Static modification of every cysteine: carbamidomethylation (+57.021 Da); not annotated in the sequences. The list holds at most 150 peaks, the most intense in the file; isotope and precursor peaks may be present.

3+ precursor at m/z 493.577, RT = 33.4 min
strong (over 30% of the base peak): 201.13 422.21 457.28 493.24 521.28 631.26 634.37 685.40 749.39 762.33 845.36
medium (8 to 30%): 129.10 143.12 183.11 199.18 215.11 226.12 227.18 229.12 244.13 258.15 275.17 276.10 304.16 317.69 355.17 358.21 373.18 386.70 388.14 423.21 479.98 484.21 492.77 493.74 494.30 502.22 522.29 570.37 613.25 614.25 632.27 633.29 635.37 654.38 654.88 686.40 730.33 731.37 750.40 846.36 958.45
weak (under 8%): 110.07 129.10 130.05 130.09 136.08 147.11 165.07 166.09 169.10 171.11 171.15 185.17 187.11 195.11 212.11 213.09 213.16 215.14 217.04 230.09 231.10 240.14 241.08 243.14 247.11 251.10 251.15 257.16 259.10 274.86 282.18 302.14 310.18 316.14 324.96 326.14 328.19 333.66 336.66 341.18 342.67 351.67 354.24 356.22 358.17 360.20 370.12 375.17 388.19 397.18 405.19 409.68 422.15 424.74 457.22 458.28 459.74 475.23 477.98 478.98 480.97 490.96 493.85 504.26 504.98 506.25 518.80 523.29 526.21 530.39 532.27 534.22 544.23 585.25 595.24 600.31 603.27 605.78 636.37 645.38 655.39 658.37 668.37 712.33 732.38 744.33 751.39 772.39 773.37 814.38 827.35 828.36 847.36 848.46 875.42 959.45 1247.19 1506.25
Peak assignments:
147.11  y(1) +K
275.17  y(2) +Q
422.21  y(3) +M(ox)
521.28  y(4) +V
634.37  y(5) +L
317.69  y(5)²⁺
749.39  y(6) +D
848.46  y(7) +V
424.74  y(7)²⁺
244.13  b(2) +DK
373.18  b(3) +E
502.22  b(4) +E
631.26  b(5) +E
316.14  b(5)²⁺
730.33  b(6) +V
845.36  b(7) +D
958.45  b(8) +L
129.10  y(1)-H2O
130.09  y(1)-NH3
257.16  y(2)-H2O
258.15  y(2)-NH3
358.21  y(3)-CH4SO
405.19  y(3)-NH3
457.28  y(4)-CH4SO
504.26  y(4)-NH3
570.37  y(5)-CH4SO
685.40  y(6)-CH4SO
226.12  b(2)-H2O
355.17  b(3)-H2O
484.21  b(4)-H2O
613.25  b(5)-H2O
712.33  b(6)-H2O
827.35  b(7)-H2O
603.27  a(5)
185.17  internal LV-CO
187.11  internal VD-CO
201.13  internal EV-CO
213.16  internal LV
215.11  internal VD
229.12  internal EV
231.10  internal EE-CO
241.08  internal EE-H2O
247.11  internal VM(ox)
259.10  internal EE
276.10  internal M(ox)Q
328.19  internal VDL
360.20  internal LVM(ox)
375.17  internal VM(ox)Q
388.14  internal EEE
423.21  y(3)+i
458.28  y(4)-CH4SO+i
522.29  y(4)+i
523.29  y(4)+2i
614.25  b(5)-H2O+i
632.27  b(5)+i
635.37  y(5)+i
636.37  y(5)+2i
686.40  y(6)-CH4SO+i
750.40  y(6)+i
846.36  b(7)+i
847.36  b(7)+2i
Candidate: DKEEEVDLVM(ox)QK (prob. 99%)
Matched intensity: 70%; Backbone bonds with an ion: 10 of 11; Protein: Serine/threonine-protein kinase MRCK alpha (CDC42BPA, Q5VT25)

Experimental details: The sample was prepared from Homo sapiens. enzyme=trypsin. Spectra were acquired by HCD fragmentation.